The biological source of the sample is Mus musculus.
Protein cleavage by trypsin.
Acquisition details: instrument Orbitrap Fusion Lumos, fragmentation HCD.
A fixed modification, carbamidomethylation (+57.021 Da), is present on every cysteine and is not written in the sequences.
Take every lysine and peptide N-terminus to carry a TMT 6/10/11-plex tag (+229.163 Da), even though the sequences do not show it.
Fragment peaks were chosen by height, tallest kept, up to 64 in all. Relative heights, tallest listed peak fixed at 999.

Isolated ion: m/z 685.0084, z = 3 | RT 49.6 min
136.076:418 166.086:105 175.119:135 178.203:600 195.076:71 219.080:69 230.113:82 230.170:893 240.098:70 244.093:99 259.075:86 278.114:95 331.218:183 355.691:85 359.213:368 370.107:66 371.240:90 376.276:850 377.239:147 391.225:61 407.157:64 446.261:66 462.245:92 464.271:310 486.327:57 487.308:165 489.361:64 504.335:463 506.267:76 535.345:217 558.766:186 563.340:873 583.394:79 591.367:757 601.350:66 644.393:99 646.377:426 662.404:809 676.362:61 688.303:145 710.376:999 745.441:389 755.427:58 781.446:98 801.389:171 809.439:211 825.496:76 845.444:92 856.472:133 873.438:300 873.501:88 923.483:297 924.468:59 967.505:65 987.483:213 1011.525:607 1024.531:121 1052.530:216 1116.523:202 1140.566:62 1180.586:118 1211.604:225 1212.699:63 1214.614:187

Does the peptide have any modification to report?
Yes (oxidation on M4 and oxidation on M9).

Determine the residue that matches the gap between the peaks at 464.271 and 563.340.
Gap 99.069: valine (V), residue mass 99.068.

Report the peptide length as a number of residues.
It has 13 residues.

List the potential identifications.
FSVM[+15.9949]YNEQM[+15.9949]ASQK
Conf.: almost certain, 99%
Could also be: none close

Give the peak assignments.
136.076 = Y immonium, 219.080 = internal M[+15.9949]A, 230.170 = intact tag, 244.093 = internal NE, 278.114 = internal YN, 376.276 = y1, 377.239 = b1, 407.157 = internal YNE, 446.261 = b2-18, 464.271 = b2, 486.327 = y2-18, 487.308 = y2-17, 504.335 = y2, 535.345 = a3, 563.340 = b3, 591.367 = y3, 644.393 = y4-18, 646.377 = b4-64, 662.404 = y4, 710.376 = b4, 745.441 = y5-64, 809.439 = y5, 845.444 = a5, 873.438 = b5, 873.501 = y6-64, 923.483 = b6-64, 987.483 = b6, 1052.530 = b7-64, 1116.523 = b7, 1180.586 = y8

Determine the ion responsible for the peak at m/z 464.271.
m/z: 464.271 | Ion: b2 | Description: the first 2 residues (FS), charge 1+

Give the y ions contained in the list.
y1, y2, y3, y4, y5 and y8.